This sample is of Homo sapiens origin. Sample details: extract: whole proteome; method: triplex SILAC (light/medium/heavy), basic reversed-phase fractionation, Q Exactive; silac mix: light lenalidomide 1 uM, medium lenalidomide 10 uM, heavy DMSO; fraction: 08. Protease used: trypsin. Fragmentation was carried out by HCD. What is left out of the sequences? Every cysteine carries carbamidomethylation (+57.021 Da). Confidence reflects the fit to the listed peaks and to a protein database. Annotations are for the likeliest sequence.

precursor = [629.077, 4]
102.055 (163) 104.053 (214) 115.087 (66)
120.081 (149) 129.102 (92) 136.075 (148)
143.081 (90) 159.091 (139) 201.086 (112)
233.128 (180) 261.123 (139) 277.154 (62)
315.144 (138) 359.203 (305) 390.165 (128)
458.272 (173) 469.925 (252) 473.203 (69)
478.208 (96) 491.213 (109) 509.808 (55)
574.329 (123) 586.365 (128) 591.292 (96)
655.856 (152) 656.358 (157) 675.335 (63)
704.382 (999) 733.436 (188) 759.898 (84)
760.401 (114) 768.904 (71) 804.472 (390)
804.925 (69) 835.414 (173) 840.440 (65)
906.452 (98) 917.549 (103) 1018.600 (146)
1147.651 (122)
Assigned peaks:
ion	m/z
y3	359.203
y4	458.272
y5	586.365
y6	733.436
y7	804.472
y8	917.549
y9	1018.600
y9^2	509.808
y10	1147.651
y10^2	574.329
y11^2	655.856
y12^3	469.925
y13^2	768.904
b2	315.144
b3	478.208
b4	591.292
b5	704.382
b6	835.414
b7	906.452
y13-H2O^2	759.898
y13-NH3^2	760.401
internal-AA-CO	115.087
internal-AA	143.081
internal-AE	201.086
internal-PY-CO	233.128
internal-PY	261.123
internal-YL	277.154
internal-EPY	390.165
internal-PYET	491.213
internal-PYETIA	675.335
imm E	102.055
imm M	104.053
imm F	120.081
imm Y	136.075
imm W	159.091
y11^2 isotope	656.358
Proposed peptides: {"WQYLLMAAEPYETIAFKVPSR": "99%"}
Elemental formula: C119H177N27O31S | Calculated monoisotopic mass: 2512.2825 Da | Matched intensity: 95% | Cleavages seen: 17 of 20 | Protein: Splicing factor 3A subunit 2 (SF3A2, Q15428) | Position in protein: 166-186 | Taxon: Homo sapiens | Neutral mass: 2512.279 Da